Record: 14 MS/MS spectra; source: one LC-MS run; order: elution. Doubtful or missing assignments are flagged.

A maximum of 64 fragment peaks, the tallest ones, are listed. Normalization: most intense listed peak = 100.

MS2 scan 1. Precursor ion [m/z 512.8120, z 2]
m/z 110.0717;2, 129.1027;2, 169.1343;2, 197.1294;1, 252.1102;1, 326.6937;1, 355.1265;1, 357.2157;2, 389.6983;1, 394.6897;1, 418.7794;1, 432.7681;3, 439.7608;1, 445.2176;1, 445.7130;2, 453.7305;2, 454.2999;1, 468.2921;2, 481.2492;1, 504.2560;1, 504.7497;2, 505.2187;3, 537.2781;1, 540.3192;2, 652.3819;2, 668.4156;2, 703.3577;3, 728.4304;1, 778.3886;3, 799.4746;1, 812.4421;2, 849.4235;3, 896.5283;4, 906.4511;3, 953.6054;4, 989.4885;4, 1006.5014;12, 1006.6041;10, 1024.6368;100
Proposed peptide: KPATAAKPVAA, 90%
Mods: none
Precursor mass error: +1.7 ppm
Protein's organism: Homo sapiens
Observed mass: 1023.609 Da
Peak assignments: 357.22 [y4]; 432.77 [b9(2+)]; 439.76 [y10-18(2+)]; 468.29 [b10(2+)]; 540.32 [b6]; 668.42 [b7]; 728.43 [y8]; 799.47 [y9]; 896.53 [y10]

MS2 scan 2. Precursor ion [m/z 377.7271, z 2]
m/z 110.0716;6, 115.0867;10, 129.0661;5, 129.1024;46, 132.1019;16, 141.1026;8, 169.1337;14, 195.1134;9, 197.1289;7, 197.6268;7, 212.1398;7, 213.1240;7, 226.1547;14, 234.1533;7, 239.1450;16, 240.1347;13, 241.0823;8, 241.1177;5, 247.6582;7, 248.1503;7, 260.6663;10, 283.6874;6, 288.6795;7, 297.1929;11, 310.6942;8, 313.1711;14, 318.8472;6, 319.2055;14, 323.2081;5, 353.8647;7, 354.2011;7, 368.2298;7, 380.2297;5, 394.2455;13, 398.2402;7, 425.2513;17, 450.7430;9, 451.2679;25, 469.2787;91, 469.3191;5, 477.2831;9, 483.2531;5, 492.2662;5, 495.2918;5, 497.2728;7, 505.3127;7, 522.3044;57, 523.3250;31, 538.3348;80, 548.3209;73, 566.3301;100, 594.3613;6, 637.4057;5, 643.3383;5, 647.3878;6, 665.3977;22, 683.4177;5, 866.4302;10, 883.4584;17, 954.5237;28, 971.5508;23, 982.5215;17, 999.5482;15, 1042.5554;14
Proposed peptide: PKATPVAA, 50%; else APKATPVA, 30%
Observed mass: 753.440 Da
Peak assignments (best match): 226.15 [b2]; 239.15 [b5-18(2+)]; 248.15 [b5(2+)]; 288.68 [b6-18(2+)]; 297.19 [b3]; 380.23 [b4-18]; 398.24 [b4]; 477.28 [b5-18]; 495.29 [b5]; 594.36 [b6]; 637.41 [a7]; 647.39 [b7-18]; 665.40 [b7]

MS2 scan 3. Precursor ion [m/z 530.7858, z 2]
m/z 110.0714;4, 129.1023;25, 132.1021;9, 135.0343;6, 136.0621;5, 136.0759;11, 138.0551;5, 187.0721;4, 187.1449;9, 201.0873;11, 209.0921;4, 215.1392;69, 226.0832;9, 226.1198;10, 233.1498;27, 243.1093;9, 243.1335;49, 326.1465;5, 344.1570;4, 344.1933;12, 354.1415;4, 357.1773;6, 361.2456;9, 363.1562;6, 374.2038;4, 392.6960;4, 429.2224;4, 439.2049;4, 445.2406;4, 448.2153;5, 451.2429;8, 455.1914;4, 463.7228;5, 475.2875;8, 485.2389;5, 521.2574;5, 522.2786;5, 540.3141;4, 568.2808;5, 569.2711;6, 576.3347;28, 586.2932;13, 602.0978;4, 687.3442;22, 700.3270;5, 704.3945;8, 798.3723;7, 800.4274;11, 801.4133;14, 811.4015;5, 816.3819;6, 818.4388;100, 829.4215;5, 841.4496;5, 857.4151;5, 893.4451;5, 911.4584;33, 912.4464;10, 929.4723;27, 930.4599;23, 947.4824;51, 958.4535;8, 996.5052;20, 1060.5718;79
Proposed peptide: IENQTNKTI, 99%
Mods: none
Precursor mass error: +1.0 ppm
Protein's organism: Homo sapiens
Observed mass: 1059.557 Da
Peak assignments: 132.10 [y1]; 215.14 [a2]; 233.15 [y2]; 243.11 [internal-NQ]; 243.13 [b2]; 326.15 [internal-NQT-18]; 344.16 [internal-NQT]; 344.19 [internal-TNK]; 357.18 [b3]; 361.25 [y3]; 445.24 [internal-TNKT]; 475.29 [y4]; 485.24 [b4]; 522.28 [precursor-17(2+)]; 576.33 [y5]; 700.33 [b6]; 704.39 [y6]; 800.43 [y7-18]; 801.41 [y7-17]; 811.40 [b7-17]; 818.44 [y7]; 911.46 [b8-18]; 912.45 [b8-17]; 929.47 [b8]; 930.46 [y8-17]; 947.48 [y8]; 1060.57 [precursor]

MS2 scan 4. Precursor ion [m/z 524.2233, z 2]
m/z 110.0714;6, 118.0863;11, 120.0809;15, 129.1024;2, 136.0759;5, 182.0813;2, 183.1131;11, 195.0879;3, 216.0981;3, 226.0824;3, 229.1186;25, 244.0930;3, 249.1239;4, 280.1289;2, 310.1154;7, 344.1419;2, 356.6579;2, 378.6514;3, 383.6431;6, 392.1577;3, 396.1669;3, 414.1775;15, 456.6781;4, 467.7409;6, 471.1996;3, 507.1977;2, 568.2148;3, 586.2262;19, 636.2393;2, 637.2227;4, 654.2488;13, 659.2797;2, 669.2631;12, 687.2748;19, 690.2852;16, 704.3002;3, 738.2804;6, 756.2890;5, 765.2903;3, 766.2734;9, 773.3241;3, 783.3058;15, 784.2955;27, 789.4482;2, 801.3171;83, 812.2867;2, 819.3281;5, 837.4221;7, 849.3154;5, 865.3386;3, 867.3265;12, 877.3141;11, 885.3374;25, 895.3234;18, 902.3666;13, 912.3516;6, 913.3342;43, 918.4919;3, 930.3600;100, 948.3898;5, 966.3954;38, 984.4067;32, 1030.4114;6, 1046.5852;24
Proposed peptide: FEHGDTNEV, 99%
Mods: none
Precursor mass error: +1.5 ppm
Protein's organism: Homo sapiens
Observed mass: 1046.432 Da
Peak assignments: 110.07 [imm H]; 118.09 [y1]; 120.08 [imm F]; 195.09 [internal-HG]; 216.10 [internal-TN]; 226.08 [internal-NE-18]; 229.12 [y2-18]; 244.09 [internal-NE]; 249.12 [a2]; 310.12 [internal-HGD]; 344.14 [b6(2+)]; 392.16 [b7-18(2+)]; 396.17 [b3-18]; 414.18 [b3]; 456.68 [b8-18(2+)]; 471.20 [b4]; 568.21 [b5-18]; 586.23 [b5]; 659.28 [a6]; 669.26 [b6-18]; 687.27 [b6]; 773.32 [a7]; 783.31 [b7-18]; 784.30 [b7-17]; 801.32 [b7]; 902.37 [a8]; 912.35 [b8-18]; 913.33 [b8-17]; 930.36 [b8]

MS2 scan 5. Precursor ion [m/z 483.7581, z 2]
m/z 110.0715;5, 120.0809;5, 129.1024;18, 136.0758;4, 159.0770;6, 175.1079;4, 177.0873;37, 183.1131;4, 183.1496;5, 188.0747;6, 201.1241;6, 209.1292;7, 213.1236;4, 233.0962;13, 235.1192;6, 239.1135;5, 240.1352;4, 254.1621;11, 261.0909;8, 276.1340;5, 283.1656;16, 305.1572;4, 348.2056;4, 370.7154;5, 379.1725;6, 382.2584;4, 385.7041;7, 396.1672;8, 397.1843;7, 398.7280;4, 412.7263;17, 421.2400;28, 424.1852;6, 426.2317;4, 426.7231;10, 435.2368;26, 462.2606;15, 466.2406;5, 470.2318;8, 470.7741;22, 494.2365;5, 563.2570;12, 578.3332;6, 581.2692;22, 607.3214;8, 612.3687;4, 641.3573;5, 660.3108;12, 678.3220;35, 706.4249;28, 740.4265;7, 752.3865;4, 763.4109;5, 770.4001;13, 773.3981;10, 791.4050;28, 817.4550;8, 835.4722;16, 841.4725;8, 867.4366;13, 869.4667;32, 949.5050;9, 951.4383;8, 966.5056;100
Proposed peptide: MEKKFQGV, 90%
Mods: none
Precursor mass error: +1.2 ppm
Protein's organism: Homo sapiens
Observed mass: 965.502 Da
Peak assignments: 120.08 [imm F]; 175.11 [y2]; 233.10 [a2]; 261.09 [b2]; 578.33 [y5]; 706.42 [y6]; 817.46 [y7-18]; 835.47 [y7]; 966.51 [precursor]

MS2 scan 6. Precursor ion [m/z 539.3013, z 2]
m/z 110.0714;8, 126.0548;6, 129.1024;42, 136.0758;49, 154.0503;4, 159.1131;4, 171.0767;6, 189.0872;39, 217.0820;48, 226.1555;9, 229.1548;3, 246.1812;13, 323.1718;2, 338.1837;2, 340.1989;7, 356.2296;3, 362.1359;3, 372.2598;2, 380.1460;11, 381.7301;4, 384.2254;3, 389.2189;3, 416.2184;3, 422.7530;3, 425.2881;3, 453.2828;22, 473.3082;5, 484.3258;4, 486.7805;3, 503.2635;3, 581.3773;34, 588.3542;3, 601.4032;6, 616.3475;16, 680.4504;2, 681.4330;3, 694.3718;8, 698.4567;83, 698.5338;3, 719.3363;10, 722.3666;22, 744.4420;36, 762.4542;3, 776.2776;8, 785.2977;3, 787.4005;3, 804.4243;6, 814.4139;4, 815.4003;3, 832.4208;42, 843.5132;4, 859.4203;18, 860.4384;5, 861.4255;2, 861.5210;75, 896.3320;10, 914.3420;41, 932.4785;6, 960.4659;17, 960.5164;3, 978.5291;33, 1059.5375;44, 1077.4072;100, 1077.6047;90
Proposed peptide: SEYPKNIKV, 99%
Mods: none
Precursor mass error: +1.3 ppm
Protein's organism: Homo sapiens
Observed mass: 1076.588 Da
Peak assignments: 136.08 [imm Y]; 189.09 [a2]; 217.08 [b2]; 229.15 [y2-17]; 246.18 [y2]; 340.20 [internal-PKN]; 356.23 [internal-KNI]; 362.14 [b3-18]; 380.15 [b3]; 389.22 [internal-YPK]; 422.75 [y7-17(2+)]; 453.28 [internal-PKNI]; 473.31 [y4]; 484.33 [internal-KNIK]; 486.78 [y8-18(2+)]; 503.26 [internal-YPKN]; 581.38 [internal-PKNIK]; 601.40 [y5]; 681.43 [y6-17]; 698.46 [y6]; 719.34 [b6]; 804.42 [a7]; 814.41 [b7-18]; 815.40 [b7-17]; 832.42 [b7]; 861.52 [y7]; 960.52 [b8]

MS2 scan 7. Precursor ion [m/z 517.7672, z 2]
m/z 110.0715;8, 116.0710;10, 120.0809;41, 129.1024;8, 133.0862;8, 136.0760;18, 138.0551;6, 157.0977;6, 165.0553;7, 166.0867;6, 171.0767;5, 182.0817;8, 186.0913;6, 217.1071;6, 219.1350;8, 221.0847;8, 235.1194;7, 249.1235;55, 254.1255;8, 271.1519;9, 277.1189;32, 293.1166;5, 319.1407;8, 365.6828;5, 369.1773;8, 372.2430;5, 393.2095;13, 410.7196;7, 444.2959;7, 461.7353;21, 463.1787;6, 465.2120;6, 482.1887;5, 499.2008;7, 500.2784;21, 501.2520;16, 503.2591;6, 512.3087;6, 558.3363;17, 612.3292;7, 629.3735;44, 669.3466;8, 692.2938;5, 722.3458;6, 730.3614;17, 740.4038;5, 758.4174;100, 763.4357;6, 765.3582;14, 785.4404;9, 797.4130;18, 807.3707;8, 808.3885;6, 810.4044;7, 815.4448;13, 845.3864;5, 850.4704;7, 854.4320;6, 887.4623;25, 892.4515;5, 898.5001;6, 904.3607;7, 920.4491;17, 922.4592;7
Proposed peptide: FEEANGRLV, 99%
Mods: none
Precursor mass error: +0.6 ppm
Protein's organism: Homo sapiens
Observed mass: 1033.520 Da
Peak assignments: 120.08 [imm F]; 249.12 [a2]; 277.12 [b2]; 444.30 [y4]; 558.34 [y5]; 629.37 [y6]; 740.40 [y7-18]; 758.42 [y7]; 887.46 [y8]

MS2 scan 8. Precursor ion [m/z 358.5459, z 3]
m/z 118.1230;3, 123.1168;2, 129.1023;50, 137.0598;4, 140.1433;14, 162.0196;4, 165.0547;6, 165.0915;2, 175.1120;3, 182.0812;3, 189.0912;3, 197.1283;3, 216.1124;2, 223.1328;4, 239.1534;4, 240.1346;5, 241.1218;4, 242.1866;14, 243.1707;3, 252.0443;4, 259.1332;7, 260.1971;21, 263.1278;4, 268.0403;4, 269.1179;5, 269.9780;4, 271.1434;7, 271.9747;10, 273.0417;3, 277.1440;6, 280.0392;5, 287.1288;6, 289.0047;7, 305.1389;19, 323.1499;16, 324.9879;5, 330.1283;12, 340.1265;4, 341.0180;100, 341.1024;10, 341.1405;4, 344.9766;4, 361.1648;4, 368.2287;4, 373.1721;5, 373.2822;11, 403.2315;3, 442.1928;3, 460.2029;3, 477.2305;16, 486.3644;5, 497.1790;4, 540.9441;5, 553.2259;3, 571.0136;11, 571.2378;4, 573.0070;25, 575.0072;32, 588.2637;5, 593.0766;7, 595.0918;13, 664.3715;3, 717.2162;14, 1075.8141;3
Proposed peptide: KEDSQILKI, 90%
Mods: none
Precursor mass error: +2.8 ppm
Protein's organism: Homo sapiens
Observed mass: 1072.616 Da
Peak assignments: 240.13 [b2-18]; 241.12 [b2-17]; 242.19 [y2-18]; 243.17 [y2-17]; 260.20 [y2]; 373.17 [b3]; 373.28 [y3]; 442.19 [b4-18]; 460.20 [b4]; 486.36 [y4]; 571.24 [b5-17]; 588.26 [b5]

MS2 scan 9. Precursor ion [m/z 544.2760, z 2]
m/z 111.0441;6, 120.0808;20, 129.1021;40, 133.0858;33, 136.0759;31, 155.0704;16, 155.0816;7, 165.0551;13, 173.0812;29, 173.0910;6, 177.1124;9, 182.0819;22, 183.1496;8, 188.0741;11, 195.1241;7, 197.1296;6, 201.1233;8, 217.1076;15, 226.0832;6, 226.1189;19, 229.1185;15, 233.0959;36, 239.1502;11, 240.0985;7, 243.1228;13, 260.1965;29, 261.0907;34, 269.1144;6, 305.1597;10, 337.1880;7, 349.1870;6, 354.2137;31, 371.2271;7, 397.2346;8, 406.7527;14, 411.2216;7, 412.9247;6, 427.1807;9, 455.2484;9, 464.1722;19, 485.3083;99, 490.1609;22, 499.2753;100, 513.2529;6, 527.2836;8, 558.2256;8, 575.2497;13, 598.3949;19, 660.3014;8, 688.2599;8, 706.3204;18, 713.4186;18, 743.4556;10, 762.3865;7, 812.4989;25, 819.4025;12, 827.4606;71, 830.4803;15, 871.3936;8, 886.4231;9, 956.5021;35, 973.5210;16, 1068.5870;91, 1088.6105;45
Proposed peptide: MENDLPQKI, 99%
Mods: none
Precursor mass error: -0.5 ppm
Protein's organism: Homo sapiens
Observed mass: 1086.537 Da
Peak assignments: 233.10 [a2]; 260.20 [y2]; 261.09 [b2]; 354.21 [internal-PQK]; 371.23 [y3-17]; 485.31 [y4]; 490.16 [b4]; 598.39 [y5]; 713.42 [y6]; 827.46 [y7]; 956.50 [y8]

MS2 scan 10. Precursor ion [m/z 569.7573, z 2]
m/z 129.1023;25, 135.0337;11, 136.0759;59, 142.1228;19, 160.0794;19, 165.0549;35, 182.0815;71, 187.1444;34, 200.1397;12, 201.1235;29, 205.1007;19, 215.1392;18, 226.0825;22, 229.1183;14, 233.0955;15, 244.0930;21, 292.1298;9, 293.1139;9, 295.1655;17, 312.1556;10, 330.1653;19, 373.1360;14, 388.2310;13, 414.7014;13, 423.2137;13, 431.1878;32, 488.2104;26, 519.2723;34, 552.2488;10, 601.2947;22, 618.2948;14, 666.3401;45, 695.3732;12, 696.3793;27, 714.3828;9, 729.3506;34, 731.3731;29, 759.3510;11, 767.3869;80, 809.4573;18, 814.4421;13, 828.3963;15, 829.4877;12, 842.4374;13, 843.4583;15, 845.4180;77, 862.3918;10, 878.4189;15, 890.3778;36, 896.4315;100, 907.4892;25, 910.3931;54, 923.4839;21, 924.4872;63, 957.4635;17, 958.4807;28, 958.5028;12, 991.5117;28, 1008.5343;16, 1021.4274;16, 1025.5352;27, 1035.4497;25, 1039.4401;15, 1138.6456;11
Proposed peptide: VENERMMMV, 90%
Mods: none
Precursor mass error: +1.7 ppm
Protein's organism: Homo sapiens
Observed mass: 1137.500 Da
Peak assignments: 201.12 [a2]; 229.12 [b2]; 759.35 [b6]; 862.39 [a7]; 890.38 [b7]; 910.39 [y7]; 1021.43 [b8]; 1039.44 [y8]
Probably co-isolated: MTEKQLNLY (2+), giving 182.08 [y1]; 233.10 [b2]; 295.17 [y2]; 618.29 [b5]; 731.37 [b6]; 845.42 [b7]; 907.49 [y7]; 958.50 [b8]; 1008.53 [y8]

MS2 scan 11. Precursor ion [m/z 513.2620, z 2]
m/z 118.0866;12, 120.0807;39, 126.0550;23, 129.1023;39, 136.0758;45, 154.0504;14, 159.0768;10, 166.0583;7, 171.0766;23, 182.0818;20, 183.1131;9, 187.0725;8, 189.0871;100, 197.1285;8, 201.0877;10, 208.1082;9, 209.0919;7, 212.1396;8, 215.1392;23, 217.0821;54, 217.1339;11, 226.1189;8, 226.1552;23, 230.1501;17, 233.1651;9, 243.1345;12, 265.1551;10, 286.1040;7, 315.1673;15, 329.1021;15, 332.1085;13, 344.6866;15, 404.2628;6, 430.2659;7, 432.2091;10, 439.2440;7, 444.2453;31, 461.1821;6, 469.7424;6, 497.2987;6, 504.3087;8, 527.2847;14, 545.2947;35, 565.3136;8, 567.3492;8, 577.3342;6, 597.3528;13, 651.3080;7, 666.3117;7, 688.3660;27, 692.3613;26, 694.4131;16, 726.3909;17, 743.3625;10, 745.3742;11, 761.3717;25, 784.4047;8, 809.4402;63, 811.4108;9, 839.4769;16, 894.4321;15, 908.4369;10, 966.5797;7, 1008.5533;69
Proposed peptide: SEDSTKLFV, 99%
Mods: none
Precursor mass error: +1.7 ppm
Protein's organism: Homo sapiens
Observed mass: 1024.509 Da
Peak assignments: 118.09 [y1]; 120.08 [imm F]; 189.09 [a2]; 217.08 [b2]; 265.16 [y2]; 332.11 [b3]; 430.27 [internal-STKL]; 432.21 [internal-DSTK]; 469.74 [y8(2+)]; 694.41 [y6]; 743.36 [b7-18]; 761.37 [b7]; 809.44 [y7]; 908.44 [b8]

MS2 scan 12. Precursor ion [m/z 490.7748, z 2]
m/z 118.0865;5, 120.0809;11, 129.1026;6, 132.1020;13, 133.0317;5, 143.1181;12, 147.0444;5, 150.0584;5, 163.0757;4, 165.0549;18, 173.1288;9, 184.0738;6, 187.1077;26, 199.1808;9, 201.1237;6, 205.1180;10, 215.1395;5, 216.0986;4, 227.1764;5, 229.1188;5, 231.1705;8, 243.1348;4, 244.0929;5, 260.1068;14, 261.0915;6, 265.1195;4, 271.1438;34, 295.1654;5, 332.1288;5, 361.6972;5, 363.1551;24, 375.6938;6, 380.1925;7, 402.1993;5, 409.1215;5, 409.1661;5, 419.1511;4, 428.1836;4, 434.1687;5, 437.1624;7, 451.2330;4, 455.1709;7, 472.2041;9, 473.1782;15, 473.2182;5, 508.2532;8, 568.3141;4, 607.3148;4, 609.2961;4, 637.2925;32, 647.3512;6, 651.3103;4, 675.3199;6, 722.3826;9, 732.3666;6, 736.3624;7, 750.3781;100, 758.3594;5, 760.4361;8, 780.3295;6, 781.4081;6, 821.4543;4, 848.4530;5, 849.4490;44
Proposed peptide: LEHAGELVI, 99%
Mods: none
Precursor mass error: +1.2 ppm
Protein's organism: Homo sapiens
Observed mass: 979.535 Da
Peak assignments: 132.10 [y1]; 215.14 [a2]; 231.17 [y2]; 243.13 [b2]; 375.69 [b7(2+)]; 380.19 [b3]; 451.23 [b4]; 508.25 [b5]; 609.30 [a6]; 637.29 [b6]; 722.38 [a7]; 732.37 [b7-18]; 750.38 [b7]; 821.45 [a8]; 849.45 [b8]

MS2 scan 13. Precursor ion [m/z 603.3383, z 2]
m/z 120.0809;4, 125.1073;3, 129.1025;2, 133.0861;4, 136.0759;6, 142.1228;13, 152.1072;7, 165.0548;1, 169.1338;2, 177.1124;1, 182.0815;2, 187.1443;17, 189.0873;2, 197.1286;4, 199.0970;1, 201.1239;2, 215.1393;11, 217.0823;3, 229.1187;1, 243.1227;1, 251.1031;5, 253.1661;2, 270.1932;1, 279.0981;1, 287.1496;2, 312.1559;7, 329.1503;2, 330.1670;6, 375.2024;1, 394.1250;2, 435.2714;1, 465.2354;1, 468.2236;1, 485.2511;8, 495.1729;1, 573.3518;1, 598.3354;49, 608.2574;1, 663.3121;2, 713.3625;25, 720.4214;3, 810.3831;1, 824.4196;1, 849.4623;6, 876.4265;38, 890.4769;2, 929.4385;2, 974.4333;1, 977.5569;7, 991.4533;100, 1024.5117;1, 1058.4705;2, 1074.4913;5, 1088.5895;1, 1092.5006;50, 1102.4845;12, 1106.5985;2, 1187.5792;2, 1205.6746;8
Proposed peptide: VEKEFWRLV, 90%
Mods: none
Precursor mass error: +1.3 ppm
Observed mass: 1204.662 Da
Peak assignments: 120.08 [imm F]; 201.12 [a2]; 229.12 [b2]; 573.35 [y4]; 720.42 [y5]; 849.46 [y6]; 977.56 [y7]; 1088.59 [b8]; 1106.60 [y8]; 1205.67 [precursor]
Probably co-isolated: LTDYDIRFY (2+), giving 182.08 [y1]; 215.14 [b2]; 329.15 [y2]; 330.17 [b3]; 485.25 [y3]; 598.34 [y4]; 608.26 [b5]; 713.36 [y5]; 876.43 [y6]; 991.45 [y7]; 1024.51 [b8]; 1092.50 [y8]

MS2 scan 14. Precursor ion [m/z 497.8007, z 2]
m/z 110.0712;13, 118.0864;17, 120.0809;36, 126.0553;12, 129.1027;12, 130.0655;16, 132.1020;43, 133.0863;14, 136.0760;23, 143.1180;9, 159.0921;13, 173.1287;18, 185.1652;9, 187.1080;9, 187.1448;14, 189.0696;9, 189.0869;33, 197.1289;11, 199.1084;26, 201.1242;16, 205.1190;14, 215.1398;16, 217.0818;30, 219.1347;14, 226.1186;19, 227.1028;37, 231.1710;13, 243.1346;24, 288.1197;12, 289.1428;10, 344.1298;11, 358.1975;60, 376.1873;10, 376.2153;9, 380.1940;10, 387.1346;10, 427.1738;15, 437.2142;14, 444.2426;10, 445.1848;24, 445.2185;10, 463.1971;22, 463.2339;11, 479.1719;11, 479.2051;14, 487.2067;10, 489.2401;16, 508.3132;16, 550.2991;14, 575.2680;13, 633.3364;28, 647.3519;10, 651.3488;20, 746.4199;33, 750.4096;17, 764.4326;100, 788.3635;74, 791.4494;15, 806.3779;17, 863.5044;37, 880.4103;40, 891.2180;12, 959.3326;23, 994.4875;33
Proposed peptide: LEHGITLVI, 99%
Mods: none
Precursor mass error: +1.0 ppm
Protein's organism: Homo sapiens
Observed mass: 993.587 Da
Peak assignments: 110.07 [imm H]; 132.10 [y1]; 215.14 [a2]; 231.17 [y2]; 243.13 [b2]; 380.19 [b3]; 437.21 [b4]; 550.30 [b5]; 633.34 [b6-18]; 651.35 [b6]; 746.42 [b7-18]; 764.43 [b7]; 863.50 [b8]

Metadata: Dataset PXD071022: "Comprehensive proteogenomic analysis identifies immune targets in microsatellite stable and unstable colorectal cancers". Species of origin: Homo sapiens. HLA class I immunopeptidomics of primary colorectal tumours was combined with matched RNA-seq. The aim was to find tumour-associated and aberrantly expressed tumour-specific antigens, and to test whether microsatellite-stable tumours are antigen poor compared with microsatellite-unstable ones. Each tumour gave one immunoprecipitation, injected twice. Experimental condition: material: primary tumor tissue (large intestine); clinical group: mucinous adenocarcinoma; extract: HLA class I peptides (W6/32 immunoprecipitation). Measurement was carried out with no protease digestion. The mass spectrometer was Orbitrap Ascend.